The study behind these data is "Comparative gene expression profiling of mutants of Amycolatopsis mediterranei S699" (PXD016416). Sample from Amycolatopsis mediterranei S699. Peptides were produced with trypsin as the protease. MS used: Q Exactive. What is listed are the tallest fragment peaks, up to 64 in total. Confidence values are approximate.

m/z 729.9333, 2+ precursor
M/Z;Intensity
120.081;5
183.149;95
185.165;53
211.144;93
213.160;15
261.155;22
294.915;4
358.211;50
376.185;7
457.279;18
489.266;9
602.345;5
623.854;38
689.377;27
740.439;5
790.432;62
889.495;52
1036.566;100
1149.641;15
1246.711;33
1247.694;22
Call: VIPLFVTSLLDGGK
Confidence: very high, 99%
Mods: none | Matched intensity: 96% | Bond coverage: 10 of 13 | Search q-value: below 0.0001 | From protein: dTDP-glucose 4,6-dehydratase (RAM_05125, A0A9R0NS09) | Observed mass: 1457.852 Da
Ion assignments:
120.081	imm. F
183.149	int(IP-CO)
185.165	a2
211.144	int(IP)
213.160	b2
261.155	y3
358.211	int(PLF)
376.185	y4
457.279	int(PLFV)
489.266	y5
602.345	y6
623.854	y12++
689.377	y7
790.432	y8
889.495	y9
1036.566	y10
1149.641	y11
1246.711	y12